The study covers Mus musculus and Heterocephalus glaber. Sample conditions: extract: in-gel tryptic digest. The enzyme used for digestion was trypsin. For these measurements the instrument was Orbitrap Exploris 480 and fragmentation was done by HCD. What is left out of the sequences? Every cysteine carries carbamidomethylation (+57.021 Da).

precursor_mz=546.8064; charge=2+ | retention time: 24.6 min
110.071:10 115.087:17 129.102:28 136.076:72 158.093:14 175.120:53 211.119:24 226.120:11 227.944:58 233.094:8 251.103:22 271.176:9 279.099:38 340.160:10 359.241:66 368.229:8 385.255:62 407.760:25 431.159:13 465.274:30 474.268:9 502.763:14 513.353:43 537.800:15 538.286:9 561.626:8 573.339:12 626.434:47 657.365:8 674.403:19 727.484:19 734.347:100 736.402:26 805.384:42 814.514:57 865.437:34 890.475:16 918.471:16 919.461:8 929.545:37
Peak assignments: 136.076 [immonium Y], 158.093 [y1-NH3+], 175.120 [y1+], 251.103 [a2+], 271.176 [y2-NH3+], 279.099 [b2+], 368.229 [y3-NH3+], 385.255 [y3+], 407.760 [y7++], 465.274 [y8++], 513.353 [y4+], 537.800 [p-H2O++], 538.286 [p-NH3++], 626.434 [y5+], 727.484 [y6+], 814.514 [y7+], 929.545 [y8+]
Candidates, best first:
* YDSTLKPLR: 99%
Elemental formula: C49H81N13O15 | Precursor error: +0.7 ppm | Bond coverage: 7 of 8
Another precursor seems to contribute: AREYVDALR/2 at m/z 546.79, with 359.241 [y3+], 474.268 [y4+], 573.339 [y5+], 734.347 [b6+], 736.402 [y6+], 805.384 [b7+], 865.437 [y7+], 918.471 [b8+]